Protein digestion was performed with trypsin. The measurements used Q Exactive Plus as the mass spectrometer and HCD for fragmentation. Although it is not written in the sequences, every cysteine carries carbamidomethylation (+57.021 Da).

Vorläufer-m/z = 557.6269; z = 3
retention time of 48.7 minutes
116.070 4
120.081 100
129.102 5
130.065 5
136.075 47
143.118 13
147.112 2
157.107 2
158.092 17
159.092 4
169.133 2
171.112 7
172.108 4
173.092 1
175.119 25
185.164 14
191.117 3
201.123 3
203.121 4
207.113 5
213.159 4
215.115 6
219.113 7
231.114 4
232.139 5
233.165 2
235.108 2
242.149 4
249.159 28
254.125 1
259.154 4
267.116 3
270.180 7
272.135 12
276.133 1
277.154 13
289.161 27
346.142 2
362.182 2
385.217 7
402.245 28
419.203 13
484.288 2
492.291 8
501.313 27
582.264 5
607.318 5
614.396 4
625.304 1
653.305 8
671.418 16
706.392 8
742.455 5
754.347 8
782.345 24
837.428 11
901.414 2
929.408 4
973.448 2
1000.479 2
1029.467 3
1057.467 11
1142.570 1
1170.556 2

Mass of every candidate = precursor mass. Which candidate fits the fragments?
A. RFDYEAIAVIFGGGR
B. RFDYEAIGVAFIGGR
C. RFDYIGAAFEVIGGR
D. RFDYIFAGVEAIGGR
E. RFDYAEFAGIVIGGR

E, that is, RFDYAEFAGIVIGGR. The counts of b and y ions that match are 6 for A, 7 for B, 8 for C, 6 for D and 15 for E.

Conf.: 99%
Matched peaks: 120.08 = Imm-F | 136.08 = Imm-Y | 143.12 = GI-CO internal | 157.11 = y1-H2O | 158.09 = y1-NH3 | 171.11 = GI internal | 175.12 = y1 | 185.16 = IV-CO internal | 191.12 = FA-CO internal | 207.11 = YA-CO internal | 213.16 = IV internal | 215.12 = y2-NH3 | 219.11 = FA internal | 232.14 = y2 | 235.11 = YA internal | 242.15 = AGI internal | 270.18 = GIV internal | 272.14 = y3-NH3 | 276.13 = FAG internal | 289.16 = y3 | 385.22 = y4-NH3 | 402.25 = y4 | 419.20 = b3 | 484.29 = y5-NH3 | 501.31 = y5 | 582.26 = b4 | 614.40 = y6 | 625.30 = a5 | 653.31 = b5 | 671.42 = y7 | 742.46 = y8 | 754.35 = a6 | 782.35 = b6 | 901.41 = a7 | 929.41 = b7 | 1057.47 = b9 | 1170.56 = b10